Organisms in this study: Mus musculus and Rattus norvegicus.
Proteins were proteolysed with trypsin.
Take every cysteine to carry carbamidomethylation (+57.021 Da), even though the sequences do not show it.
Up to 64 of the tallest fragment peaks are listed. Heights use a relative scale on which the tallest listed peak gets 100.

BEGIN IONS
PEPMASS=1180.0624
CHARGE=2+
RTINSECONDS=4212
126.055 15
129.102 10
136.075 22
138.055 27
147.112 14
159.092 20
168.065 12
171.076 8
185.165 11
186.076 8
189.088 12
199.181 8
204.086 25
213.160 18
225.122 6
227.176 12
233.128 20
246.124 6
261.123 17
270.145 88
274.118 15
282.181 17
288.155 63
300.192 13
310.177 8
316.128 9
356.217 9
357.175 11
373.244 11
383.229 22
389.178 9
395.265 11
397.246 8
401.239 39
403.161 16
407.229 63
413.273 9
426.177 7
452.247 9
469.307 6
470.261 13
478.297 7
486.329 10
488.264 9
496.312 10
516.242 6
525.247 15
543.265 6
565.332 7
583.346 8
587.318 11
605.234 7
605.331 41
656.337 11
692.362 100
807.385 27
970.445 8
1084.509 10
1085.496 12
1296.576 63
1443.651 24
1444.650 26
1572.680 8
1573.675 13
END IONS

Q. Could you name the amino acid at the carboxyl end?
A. Lysine, i.e. K.

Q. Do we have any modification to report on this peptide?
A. Yes (deamidation on N14).

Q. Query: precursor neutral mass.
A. First m/z − 1.00728, then × 2: 2358.110 Da.

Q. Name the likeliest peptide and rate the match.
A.
* TSVLLSWEFPDNYN[Deamidated]SPTPYK (0.99)

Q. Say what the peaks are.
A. 129.102 = y1-H2O; 136.075 = imm. Y; 147.112 = y1; 159.092 = imm. W; 171.076 = b2-H2O; 185.165 = VL-CO internal; 189.088 = b2; 199.181 = LL-CO internal; 213.160 = VL internal; 227.176 = LL internal; 233.128 = PY-CO internal; 246.124 = SW-CO internal; 261.123 = PY internal; 270.145 = b3-H2O; 274.118 = SW internal; 282.181 = SVL-H2O internal; 288.155 = b3; 300.192 = SVL internal; 310.177 = y2; 316.128 = WE internal; 373.244 = a4; 383.229 = b4-H2O; 401.239 = b4; 403.161 = SWE internal; 407.229 = y3; 413.273 = SVLL internal; 496.312 = b5-H2O; 516.242 = LSWE internal; 583.346 = b6-H2O; 587.318 = y5-H2O; 605.331 = y5; 692.362 = y6; 807.385 = y7; 970.445 = y8; 1084.509 = y9; 1296.576 = y11; 1443.651 = y12; 1444.650 = y12 13C; 1572.680 = y13; 1573.675 = y13 13C

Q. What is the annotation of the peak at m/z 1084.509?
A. m/z 1084.509 = y9; the last 9 residues (NYNSPTPYK), charge 1+.

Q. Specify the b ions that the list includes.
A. b2, b3 and b4.